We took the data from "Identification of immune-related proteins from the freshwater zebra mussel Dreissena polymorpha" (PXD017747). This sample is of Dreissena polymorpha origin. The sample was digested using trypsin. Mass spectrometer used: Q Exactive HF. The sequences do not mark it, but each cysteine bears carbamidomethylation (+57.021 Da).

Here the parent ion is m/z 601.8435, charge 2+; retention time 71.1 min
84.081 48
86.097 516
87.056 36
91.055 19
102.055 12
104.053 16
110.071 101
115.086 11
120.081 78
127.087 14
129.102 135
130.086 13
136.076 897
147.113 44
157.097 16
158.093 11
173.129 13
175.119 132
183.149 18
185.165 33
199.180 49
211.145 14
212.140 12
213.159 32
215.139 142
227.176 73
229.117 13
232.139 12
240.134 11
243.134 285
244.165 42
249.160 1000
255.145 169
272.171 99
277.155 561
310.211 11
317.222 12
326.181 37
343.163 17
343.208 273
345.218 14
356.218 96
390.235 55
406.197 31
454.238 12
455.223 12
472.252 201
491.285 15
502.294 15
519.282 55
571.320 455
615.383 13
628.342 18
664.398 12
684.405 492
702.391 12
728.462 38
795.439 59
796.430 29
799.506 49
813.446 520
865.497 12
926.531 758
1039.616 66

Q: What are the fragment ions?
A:
m/z 86.097: immonium L/I
m/z 102.055: immonium E
m/z 136.076: immonium Y
m/z 158.093: y1-17
m/z 175.119: y1
m/z 185.165: int(IV-28)
m/z 199.180: int(LL-28)
m/z 213.159: int(IV)
m/z 215.139: int(LE-28)
m/z 227.176: int(LL)
m/z 229.117: int(VE)
m/z 243.134: int(LE)
m/z 249.160: a2
m/z 255.145: y2-17
m/z 272.171: y2
m/z 277.155: b2
m/z 326.181: y3-17
m/z 343.208: y3
m/z 356.218: int(LLE)
m/z 390.235: b3
m/z 454.238: y4-18
m/z 455.223: y4-17
m/z 472.252: y4
m/z 491.285: a4
m/z 519.282: b4
m/z 571.320: y5
m/z 684.405: y6
m/z 795.439: y7-18
m/z 813.446: y7
m/z 926.531: y8
m/z 1039.616: y9

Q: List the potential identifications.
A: YLLEIVEAPR 99%

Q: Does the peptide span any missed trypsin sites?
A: No site was missed.

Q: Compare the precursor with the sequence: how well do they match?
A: The theoretical m/z is 601.8426, which gives an error of +1.5 ppm.